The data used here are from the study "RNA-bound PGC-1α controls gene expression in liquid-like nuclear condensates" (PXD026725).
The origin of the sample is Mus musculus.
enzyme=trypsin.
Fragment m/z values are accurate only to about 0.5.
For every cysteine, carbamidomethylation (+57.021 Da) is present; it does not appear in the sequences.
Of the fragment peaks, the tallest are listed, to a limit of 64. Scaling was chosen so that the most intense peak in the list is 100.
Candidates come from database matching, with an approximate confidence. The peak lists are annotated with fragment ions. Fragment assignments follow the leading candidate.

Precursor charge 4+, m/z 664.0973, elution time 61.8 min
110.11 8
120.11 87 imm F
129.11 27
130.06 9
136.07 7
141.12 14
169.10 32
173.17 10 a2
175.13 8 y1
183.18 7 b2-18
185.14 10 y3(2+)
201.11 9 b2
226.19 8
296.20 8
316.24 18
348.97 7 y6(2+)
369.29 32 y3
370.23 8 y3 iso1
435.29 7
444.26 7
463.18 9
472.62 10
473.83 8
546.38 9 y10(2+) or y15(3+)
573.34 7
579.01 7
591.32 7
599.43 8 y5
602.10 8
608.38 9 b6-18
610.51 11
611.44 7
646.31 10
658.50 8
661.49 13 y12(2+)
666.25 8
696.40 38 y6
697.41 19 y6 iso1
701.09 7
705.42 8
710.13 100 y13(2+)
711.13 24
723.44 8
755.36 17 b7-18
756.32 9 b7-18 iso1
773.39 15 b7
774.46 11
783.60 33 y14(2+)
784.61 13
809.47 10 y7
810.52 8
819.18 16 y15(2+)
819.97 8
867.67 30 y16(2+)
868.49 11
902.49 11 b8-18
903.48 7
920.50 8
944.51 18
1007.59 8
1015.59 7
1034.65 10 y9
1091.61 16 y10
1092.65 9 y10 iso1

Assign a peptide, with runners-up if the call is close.
EAEKPAFFPAFPTEGPKLPTEPPR
Match confidence: 0.99
Other candidates: none